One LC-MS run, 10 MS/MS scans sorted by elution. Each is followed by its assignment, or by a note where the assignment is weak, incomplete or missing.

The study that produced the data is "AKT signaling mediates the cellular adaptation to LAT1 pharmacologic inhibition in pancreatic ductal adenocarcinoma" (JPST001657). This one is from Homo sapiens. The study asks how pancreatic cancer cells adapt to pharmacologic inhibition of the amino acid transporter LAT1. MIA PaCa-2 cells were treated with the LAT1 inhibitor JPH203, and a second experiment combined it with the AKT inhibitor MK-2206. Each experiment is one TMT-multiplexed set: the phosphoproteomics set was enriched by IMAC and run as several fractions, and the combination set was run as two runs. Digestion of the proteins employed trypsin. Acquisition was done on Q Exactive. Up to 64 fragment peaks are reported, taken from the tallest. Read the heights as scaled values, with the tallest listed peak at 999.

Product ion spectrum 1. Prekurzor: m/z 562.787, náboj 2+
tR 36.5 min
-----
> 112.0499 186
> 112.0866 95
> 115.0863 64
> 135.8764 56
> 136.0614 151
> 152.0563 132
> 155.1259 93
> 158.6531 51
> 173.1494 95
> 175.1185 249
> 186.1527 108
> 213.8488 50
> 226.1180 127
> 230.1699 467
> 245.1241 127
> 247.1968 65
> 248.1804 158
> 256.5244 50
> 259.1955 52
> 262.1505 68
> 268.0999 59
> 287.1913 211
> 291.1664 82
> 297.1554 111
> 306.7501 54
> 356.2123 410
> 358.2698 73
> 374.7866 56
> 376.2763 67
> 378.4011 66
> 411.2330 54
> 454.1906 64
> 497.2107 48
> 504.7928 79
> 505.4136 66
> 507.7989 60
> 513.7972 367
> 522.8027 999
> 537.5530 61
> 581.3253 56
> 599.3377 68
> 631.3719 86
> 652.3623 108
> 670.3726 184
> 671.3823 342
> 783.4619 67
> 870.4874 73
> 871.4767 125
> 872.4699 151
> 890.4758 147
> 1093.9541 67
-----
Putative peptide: (tmt)-GS(ph)PQAISR
Est. probability: 99%
Labelled peaks: y1 (175.1185) | y2 (262.1505) | y6 (671.3823) | b1 (287.1913) | b2 (454.1906) | y2-NH3 (245.1241) | b2-H3PO4 (356.2123) | b4-H3PO4 (581.3253) | b5-H3PO4 (652.3623) | a1 (259.1955) | prec-H3PO4 2+ (513.7972) | int. PQA (297.1554) | Imm-R-NH3 (112.0866) | tag ion (230.1699)

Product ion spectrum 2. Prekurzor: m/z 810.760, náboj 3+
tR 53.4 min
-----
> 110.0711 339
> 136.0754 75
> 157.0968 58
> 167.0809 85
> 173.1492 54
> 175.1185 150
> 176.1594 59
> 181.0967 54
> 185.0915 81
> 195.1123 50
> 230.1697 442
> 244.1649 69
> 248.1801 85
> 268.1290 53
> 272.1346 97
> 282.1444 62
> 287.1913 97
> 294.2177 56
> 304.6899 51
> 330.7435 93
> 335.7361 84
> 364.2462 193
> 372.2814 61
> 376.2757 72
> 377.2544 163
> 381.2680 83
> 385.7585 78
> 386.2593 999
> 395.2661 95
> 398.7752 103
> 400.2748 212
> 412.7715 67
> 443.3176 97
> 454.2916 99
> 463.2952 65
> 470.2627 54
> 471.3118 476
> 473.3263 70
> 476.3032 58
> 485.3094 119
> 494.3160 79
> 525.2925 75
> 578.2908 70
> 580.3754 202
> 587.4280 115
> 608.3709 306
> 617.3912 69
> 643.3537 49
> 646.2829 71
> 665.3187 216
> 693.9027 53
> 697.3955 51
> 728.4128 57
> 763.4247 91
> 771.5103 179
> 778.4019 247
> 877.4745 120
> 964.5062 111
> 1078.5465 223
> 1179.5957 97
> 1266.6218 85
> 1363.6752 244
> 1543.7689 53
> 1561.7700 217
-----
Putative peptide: (tmt)-K(tmt)TT(ph)PTPSTNSVLSTSTNR
Est. probability: 70%
Alternative assignments: (tmt)-K(tmt)T(ph)TPTPSTNSVLSTSTNR, 20%
The fragments leave the site open.
Labelled peaks (top candidate): y1 (175.1185) | y5 (578.2908) | y6 (665.3187) | y7 (778.4019) | y8 (877.4745) | y9 (964.5062) | y10 (1078.5465) | y11 (1179.5957) | y12 (1266.6218) | y13 (1363.6752) | y15 (1561.7700) | b1 (587.4280) | b1 2+ (294.2177) | y2-NH3 (272.1346) | y15-H2O (1543.7689) | b2-H2O 2+ (335.7361) | b3-H3PO4 (771.5103) | b3-H3PO4 2+ (386.2593) | b5-H3PO4 2+ (485.3094) | b5-H2O 2+ (525.2925) | b10-H3PO4 2+ (728.4128) | int. PS-CO (157.0968) | int. PS-H2O (167.0809) | int. PS (185.0915) | tag ion (230.1697)

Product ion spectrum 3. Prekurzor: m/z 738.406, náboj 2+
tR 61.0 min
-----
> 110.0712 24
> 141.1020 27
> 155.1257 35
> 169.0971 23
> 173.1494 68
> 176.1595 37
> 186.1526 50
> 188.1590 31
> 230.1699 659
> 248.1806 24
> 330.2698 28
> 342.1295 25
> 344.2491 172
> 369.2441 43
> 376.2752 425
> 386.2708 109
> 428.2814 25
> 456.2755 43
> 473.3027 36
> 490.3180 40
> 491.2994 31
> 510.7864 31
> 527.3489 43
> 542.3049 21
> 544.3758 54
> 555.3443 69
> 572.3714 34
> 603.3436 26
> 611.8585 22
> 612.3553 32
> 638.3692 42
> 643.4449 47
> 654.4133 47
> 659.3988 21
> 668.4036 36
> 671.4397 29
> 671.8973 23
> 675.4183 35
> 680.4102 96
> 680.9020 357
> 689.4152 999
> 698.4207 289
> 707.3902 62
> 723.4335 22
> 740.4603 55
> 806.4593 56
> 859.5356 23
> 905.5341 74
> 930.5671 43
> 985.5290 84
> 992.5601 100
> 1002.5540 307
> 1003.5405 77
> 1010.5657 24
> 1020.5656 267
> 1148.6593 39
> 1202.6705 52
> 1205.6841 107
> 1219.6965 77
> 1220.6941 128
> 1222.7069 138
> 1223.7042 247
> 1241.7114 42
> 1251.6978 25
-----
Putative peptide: (tmt)-RSVVS(ph)FDK(tmt)
Est. probability: 99%
Labelled peaks: y1 (376.2752) | y2 (491.2994) | y3 (638.3692) | b1 (386.2708) | b2 (473.3027) | b3 (572.3714) | b4 (671.4397) | y4-H3PO4 (707.3902) | y5-H3PO4 (806.4593) | y6-H3PO4 (905.5341) | y7-H3PO4 (992.5601) | b2-NH3 (456.2755) | b3-NH3 (555.3443) | b4-NH3 (654.4133) | b5-H3PO4 (740.4603) | b7-H3PO4 (1002.5540) | a3 (544.3758) | a4 (643.4449) | prec-H3PO4 2+ (689.4152) | tag ion (230.1699)

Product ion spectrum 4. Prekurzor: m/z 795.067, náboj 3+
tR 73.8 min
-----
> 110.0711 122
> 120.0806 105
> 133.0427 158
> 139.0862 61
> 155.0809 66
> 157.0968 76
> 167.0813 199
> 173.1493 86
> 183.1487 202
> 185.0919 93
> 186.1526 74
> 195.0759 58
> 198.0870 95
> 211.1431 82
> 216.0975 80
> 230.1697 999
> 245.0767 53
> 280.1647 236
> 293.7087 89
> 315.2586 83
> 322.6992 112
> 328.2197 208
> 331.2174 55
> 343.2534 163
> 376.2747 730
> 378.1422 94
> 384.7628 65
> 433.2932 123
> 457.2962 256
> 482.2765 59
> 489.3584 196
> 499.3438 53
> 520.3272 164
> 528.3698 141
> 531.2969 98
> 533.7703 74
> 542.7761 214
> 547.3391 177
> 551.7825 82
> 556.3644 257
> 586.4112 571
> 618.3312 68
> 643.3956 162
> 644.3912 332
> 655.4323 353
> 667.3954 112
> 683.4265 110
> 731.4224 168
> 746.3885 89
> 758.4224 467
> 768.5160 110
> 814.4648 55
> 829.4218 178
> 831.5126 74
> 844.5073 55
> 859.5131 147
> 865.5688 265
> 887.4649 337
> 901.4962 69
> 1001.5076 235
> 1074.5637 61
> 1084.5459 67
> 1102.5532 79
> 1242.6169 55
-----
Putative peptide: (tmt)-LNVSDENTASC(cam)PLS(ph)PIK(tmt)
Est. probability: 99%
Labelled peaks: y1 (376.2747) | y2 (489.3584) | y3 (586.4112) | y3 2+ (293.7087) | y6 2+ (482.2765) | b1 (343.2534) | b2 (457.2962) | b3 (556.3644) | b4 (643.3956) | b5 (758.4224) | b6 (887.4649) | b7 (1001.5076) | b8 (1102.5532) | y4-H3PO4 (655.4323) | y4-H3PO4 2+ (328.2197) | y5-H3PO4 (768.5160) | y5-H3PO4 2+ (384.7628) | y6-H3PO4 (865.5688) | b8-H2O (1084.5459) | b10-H2O (1242.6169) | a1 (315.2586) | a3 (528.3698) | a8 (1074.5637) | int. PL-CO (183.1487) | int. NT-H2O (198.0870) | int. PL (211.1431) | int. NT (216.0975) | int. DE (245.0767) | int. PLS(ph) (378.1422) | Imm-C(cam) (133.0427) | tag ion (230.1697)

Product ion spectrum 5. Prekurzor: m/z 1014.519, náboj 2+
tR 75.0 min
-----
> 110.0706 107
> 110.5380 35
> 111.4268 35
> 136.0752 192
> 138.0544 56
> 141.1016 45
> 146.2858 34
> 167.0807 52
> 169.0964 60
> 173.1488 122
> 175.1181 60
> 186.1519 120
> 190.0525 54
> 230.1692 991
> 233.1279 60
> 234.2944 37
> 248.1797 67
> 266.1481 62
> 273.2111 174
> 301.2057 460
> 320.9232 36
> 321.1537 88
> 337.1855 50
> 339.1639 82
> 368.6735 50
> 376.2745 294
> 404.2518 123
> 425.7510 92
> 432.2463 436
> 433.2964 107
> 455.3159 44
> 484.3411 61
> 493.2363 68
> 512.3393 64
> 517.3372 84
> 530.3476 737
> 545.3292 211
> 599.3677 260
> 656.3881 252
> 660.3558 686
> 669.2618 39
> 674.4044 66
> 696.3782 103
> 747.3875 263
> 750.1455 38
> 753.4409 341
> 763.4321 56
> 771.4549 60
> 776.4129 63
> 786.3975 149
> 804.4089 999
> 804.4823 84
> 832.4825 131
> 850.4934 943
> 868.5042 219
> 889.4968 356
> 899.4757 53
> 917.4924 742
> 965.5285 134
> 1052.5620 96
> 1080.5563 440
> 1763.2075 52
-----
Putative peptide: (tmt)-AMLDSGIYPPGS(ph)PGK(tmt)
Est. probability: 99%
Labelled peaks: y1 (376.2745) | y2 (433.2964) | y3 (530.3476) | b1 (301.2057) | b2 (432.2463) | b3 (545.3292) | b4 (660.3558) | b5 (747.3875) | b6 (804.4089) | b7 (917.4924) | b8 (1080.5563) | y3-H2O (512.3393) | y4-H3PO4 (599.3677) | y5-H3PO4 (656.3881) | y6-H3PO4 (753.4409) | y7-H3PO4 (850.4934) | y7-H3PO4 2+ (425.7510) | b6-H2O (786.3975) | b7-H2O (899.4757) | a1 (273.2111) | a2 (404.2518) | a3 (517.3372) | a6 (776.4129) | a7 (889.4968) | a8 (1052.5620) | prec-H3PO4 2+ (965.5285) | Imm-Y (136.0752) | tag ion (230.1692)

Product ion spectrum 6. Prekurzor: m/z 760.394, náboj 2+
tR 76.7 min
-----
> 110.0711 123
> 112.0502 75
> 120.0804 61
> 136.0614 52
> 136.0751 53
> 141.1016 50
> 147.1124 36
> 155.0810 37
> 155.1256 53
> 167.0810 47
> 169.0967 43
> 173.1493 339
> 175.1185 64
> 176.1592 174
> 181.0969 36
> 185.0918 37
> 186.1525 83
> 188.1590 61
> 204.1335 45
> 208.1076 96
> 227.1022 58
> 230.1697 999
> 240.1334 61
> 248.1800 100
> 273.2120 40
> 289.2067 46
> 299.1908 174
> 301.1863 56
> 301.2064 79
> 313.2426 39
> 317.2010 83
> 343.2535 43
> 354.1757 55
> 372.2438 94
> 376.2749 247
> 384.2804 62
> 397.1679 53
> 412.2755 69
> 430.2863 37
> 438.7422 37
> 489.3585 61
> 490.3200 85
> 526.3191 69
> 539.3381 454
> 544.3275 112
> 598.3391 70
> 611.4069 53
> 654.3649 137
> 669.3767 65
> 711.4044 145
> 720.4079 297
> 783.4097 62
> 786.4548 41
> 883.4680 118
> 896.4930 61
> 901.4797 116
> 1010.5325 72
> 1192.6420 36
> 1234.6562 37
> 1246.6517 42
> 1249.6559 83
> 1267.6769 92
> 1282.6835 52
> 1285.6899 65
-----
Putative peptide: (tmt)-S(ph)LNLEDYK(tmt)
Est. probability: 99%
Labelled peaks: y1 (376.2749) | y2 (539.3381) | y3 (654.3649) | y4 (783.4097) | y5 (896.4930) | y6 (1010.5325) | b1 (397.1679) | b2-H3PO4 (412.2755) | b3-H3PO4 (526.3191) | b6-H3PO4 (883.4680) | prec-H3PO4 2+ (711.4044) | Imm-Y (136.0751) | tag ion (230.1697)

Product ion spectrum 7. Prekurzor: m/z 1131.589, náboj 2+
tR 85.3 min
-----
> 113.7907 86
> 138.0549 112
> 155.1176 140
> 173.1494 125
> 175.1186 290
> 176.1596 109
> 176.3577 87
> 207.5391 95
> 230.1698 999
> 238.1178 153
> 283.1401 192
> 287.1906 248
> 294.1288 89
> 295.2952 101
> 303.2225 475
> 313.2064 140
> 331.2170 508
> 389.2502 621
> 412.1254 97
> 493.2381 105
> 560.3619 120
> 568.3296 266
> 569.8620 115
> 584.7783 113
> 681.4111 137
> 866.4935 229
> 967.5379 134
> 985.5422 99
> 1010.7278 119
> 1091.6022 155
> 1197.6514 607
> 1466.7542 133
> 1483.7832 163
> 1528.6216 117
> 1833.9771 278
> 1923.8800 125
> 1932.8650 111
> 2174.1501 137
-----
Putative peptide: (tmt)-TPAS(ph)INATPANINLADLTR
Est. probability: 85%
Labelled peaks: y1 (175.1186) | y3 (389.2502) | y11 (1197.6514) | y14 (1483.7832) | b1 (331.2170) | y14-NH3 (1466.7542) | y18-H3PO4 (1833.9771) | b4-H3PO4 (568.3296) | b5-H3PO4 (681.4111) | b7-H3PO4 (866.4935) | b8-H3PO4 (967.5379) | a1 (303.2225) | int. PAN (283.1401) | tag ion (230.1698)

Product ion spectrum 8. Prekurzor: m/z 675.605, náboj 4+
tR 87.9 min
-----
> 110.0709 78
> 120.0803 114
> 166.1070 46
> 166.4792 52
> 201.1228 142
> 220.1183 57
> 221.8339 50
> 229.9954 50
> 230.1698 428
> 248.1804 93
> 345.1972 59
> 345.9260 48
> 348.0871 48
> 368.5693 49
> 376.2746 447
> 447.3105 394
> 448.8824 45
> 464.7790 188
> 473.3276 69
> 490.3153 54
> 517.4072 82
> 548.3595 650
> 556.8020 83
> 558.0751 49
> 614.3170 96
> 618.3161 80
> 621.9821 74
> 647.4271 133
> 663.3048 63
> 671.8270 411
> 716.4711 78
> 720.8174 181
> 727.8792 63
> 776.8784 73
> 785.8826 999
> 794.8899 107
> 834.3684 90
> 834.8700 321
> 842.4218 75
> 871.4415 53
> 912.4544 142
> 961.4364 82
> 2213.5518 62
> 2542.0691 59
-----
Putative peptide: (tmt)-EK(tmt)PDS(ph)DDDLDIASLVTAK(tmt)
Est. probability: 99%
Labelled peaks: y1 (376.2746) | y2 (447.3105) | y3 (548.3595) | y4 (647.4271) | b2 (716.4711) | b4 2+ (464.7790) | b7 2+ (663.3048) | b8 2+ (720.8174) | b10 2+ (834.8700) | b6-H3PO4 2+ (556.8020) | b7-H3PO4 2+ (614.3170) | b8-H3PO4 2+ (671.8270) | b10-H3PO4 2+ (785.8826) | b11-H3PO4 2+ (842.4218) | b13-H2O 2+ (961.4364) | int. SL (201.1228) | tag ion (230.1698)

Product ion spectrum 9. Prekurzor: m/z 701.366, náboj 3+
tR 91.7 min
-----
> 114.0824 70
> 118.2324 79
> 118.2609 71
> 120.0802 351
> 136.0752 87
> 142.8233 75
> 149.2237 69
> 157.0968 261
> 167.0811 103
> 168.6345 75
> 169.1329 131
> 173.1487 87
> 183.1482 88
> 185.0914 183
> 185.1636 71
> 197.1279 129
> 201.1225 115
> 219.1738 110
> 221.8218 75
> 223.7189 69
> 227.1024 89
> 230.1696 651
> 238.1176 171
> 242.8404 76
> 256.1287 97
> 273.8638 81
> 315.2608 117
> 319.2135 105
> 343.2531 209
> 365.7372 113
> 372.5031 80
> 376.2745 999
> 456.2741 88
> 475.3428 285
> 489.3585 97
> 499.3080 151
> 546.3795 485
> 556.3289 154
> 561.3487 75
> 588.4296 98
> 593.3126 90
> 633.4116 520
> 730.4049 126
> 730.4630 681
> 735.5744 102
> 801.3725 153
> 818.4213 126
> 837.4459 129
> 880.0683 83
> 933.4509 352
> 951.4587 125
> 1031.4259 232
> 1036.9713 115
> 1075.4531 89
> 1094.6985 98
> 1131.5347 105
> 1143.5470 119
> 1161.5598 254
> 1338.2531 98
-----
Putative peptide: (tmt)-LSS(ph)GFDDIDLPSAVK(tmt)
Est. probability: 60%
Alternative assignments: (tmt)-LS(ph)SGFDDIDLPSAVK(tmt), 40%
The fragments leave the site open.
Labelled peaks (top candidate): y1 (376.2745) | y2 (475.3428) | y3 (546.3795) | y4 (633.4116) | y5 (730.4630) | y5 2+ (365.7372) | b1 (343.2531) | b5 (801.3725) | b7 (1031.4259) | b3-H3PO4 (499.3080) | b4-H3PO4 (556.3289) | b6-H3PO4 (818.4213) | b7-H3PO4 (933.4509) | b9-H3PO4 (1161.5598) | a1 (315.2608) | int. PS-CO (157.0968) | int. PS-H2O (167.0811) | int. PS (185.0914) | int. PSA-H2O (238.1176) | int. PSA (256.1287) | Imm-F (120.0802) | tag ion (230.1696)

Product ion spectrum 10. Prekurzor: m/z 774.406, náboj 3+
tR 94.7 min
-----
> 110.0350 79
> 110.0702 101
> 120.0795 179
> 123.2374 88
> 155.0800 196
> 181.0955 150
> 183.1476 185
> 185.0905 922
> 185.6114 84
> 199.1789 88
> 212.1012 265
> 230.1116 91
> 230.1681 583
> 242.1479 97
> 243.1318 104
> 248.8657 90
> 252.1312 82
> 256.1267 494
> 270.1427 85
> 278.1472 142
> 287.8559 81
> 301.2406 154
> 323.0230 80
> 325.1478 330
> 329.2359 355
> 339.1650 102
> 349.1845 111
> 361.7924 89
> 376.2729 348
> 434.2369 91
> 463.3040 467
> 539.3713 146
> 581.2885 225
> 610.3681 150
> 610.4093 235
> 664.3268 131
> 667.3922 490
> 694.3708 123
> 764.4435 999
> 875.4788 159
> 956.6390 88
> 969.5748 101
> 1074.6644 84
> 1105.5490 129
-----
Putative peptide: (ac)-AAASVT(ph)PPGSLELLQPGFSK(tmt)
Est. probability: 70%
Alternative assignments: (ac)-AAASVTPPGS(ph)LELLQPGFSK(tmt), 10%; (ac)-AAAS(ph)VTPPGSLELLQPGFSK(tmt), 10%
The fragments leave the site open.
Labelled peaks (top candidate): y1 (376.2729) | y2 (463.3040) | y3 (610.3681) | y4 (667.3922) | y5 (764.4435) | b2 (185.0905) | b3 (256.1267) | y6-NH3 (875.4788) | b4-H2O (325.1478) | b12-H3PO4 (1105.5490) | int. PG (155.0800) | int. AAS-H2O (212.1012) | int. AAS (230.1116) | int. LQ (242.1479) | int. LE (243.1318) | int. PPG (252.1312) | int. PPGS (339.1650) | int. PPGSLE (581.2885) | Imm-F (120.0795) | tag ion (230.1681)